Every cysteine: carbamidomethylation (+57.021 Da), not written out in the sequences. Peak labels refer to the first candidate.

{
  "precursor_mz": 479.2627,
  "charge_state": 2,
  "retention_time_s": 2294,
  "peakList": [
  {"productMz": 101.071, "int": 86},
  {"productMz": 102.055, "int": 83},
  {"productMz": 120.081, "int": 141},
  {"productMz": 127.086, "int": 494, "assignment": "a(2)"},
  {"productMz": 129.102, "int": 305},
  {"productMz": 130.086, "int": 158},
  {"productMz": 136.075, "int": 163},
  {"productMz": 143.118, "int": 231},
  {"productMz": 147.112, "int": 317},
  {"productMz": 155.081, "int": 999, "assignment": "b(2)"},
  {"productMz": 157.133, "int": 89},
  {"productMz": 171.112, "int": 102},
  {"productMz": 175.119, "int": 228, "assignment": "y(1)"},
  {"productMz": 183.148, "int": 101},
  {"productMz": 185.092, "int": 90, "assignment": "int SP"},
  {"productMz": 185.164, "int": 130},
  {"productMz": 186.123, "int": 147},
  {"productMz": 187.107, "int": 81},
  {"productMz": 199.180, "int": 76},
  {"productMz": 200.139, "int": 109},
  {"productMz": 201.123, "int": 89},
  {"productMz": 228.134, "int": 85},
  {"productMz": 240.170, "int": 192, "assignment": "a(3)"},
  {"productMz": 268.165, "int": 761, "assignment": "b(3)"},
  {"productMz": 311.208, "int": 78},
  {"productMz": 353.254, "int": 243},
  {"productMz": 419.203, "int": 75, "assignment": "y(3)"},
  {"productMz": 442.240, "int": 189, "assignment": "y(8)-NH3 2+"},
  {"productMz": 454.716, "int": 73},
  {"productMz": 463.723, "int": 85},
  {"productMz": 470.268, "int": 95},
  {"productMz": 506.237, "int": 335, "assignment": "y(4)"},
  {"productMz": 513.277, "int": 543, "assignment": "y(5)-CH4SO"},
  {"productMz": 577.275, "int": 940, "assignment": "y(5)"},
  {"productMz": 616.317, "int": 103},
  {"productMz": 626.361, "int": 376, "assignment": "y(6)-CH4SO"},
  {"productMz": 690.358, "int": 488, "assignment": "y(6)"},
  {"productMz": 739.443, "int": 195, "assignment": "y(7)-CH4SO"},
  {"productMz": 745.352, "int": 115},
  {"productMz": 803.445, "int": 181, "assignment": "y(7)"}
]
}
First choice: GPLIASPM[Oxidation]R
P(correct): 0.99
Mods: oxidation on M8; Formula: C41H72N12O12S; Monoisotopic mass: 956.5113 Da; Intensity explained: 65%; Backbone bonds with an ion: 6 of 8; Source protein: Uroporphyrinogen decarboxylase (AXG93_4170s1160, A0A176VNX3); Location: 156-164; Precursor neutral mass: 956.511 Da; Residues whose order the peaks leave open: G1-P2, P7-M8

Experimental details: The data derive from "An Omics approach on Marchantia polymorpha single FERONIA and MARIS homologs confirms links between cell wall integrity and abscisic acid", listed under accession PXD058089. Organism(s): Marchantia polymorpha. Conditions of this sample: run type: fraction series; material: thallus with rhizoids; pooled conditions: Tak-1, Tak-2, Mpfer-1, Mpmri-1; extract: strong cation exchange fractionation; fraction: SCX fraction 5. Proteolysis: trypsin. Acquisition details: instrument Q Exactive Plus, fragmentation HCD.